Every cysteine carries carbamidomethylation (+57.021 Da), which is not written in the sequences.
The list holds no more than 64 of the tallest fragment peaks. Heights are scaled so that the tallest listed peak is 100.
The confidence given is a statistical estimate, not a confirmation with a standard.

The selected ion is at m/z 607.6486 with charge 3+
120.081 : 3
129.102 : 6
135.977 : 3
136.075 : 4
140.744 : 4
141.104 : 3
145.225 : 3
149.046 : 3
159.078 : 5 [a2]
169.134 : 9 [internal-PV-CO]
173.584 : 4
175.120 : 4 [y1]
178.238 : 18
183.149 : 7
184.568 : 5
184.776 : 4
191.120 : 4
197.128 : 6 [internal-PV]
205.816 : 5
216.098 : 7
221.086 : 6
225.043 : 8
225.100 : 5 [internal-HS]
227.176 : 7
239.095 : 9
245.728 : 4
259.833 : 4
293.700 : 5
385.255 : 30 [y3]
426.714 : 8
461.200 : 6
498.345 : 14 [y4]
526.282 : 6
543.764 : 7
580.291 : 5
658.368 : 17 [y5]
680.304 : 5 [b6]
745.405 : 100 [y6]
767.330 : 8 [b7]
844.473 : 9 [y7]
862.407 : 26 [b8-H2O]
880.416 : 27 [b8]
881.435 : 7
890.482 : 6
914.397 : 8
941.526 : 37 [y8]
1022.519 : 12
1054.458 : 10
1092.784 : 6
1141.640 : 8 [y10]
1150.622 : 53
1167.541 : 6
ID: ADNEIHSLPVSCLPLR 99%
Bond coverage: 9 of 15; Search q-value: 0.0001; Protein: Myeloid differentiation primary response protein MyD88-like (LOC113504445, A0A7E5WP46); Location: 3-18; Measured neutral mass: 1819.924 Da

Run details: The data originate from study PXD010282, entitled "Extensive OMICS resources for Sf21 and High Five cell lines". Species in the dataset: Spodoptera frugiperda and Trichoplusia ni. Experimental condition: strain: High Five; material: cells; extract: tryptic peptides, high pH reversed-phase prefractionated; method: MaxQuant Andromeda peak list, HCD FTMS. Digestion enzyme: trypsin. Peaks come from MaxQuant's processed lists, in which most multiply charged fragments are given as 1+.